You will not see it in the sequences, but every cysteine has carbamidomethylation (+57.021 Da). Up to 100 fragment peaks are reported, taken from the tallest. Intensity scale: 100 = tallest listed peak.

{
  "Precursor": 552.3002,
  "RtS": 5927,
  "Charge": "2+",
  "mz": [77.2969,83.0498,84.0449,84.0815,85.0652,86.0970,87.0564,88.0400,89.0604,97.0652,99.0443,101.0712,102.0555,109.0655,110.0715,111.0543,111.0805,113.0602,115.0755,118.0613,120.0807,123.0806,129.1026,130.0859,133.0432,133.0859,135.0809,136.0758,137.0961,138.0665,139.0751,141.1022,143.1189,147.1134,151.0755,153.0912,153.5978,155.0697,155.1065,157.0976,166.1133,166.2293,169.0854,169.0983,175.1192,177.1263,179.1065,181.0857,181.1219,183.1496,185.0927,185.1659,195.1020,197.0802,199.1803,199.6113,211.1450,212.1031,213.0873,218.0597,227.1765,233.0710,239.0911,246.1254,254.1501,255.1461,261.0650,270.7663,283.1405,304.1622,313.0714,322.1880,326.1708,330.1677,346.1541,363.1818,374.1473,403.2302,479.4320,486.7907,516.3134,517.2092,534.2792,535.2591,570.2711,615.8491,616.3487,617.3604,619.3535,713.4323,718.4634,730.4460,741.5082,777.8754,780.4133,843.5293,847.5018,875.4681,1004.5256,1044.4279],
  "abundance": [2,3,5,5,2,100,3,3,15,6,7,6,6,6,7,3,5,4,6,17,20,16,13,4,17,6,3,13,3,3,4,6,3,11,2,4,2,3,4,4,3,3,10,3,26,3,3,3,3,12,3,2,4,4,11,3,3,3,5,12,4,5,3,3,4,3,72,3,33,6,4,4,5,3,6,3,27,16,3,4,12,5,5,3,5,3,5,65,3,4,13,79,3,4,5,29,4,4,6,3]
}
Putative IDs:
1) (+43.01)-GCILTLVER	0.99
Mods: carbamylation on the N-terminus
Elemental formula: C46H82N14O15S
Monoisotopic mass: 1102.5805 Da
Error: +4.9 ppm
Residues whose order the peaks leave open: G1-C2
Fragment matches:
| m/z | ion |
|---|---|
| 175.1192 | y(1) |
| 304.1622 | y(2) |
| 403.2302 | y(3) |
| 516.3134 | y(4) |
| 617.3604 | y(5) |
| 730.4460 | y(6) |
| 843.5293 | y(7) |
| 261.0650 | b(2) |
| 374.1473 | b(3) |
| 570.2711 | b(5)-H2O |
| 233.0710 | a(2) |
| 346.1541 | a(3) |
| 199.1803 | internal IL-CO |
| 227.1765 | internal IL |
| 84.0449 | imm E-H2O |
| 86.0970 | imm L/I |
| 102.0555 | imm E |
| 133.0432 | imm C(cam) |

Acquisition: The biological source of the sample is Homo sapiens. Digestion was done with trypsin. Fragmentation type: HCD.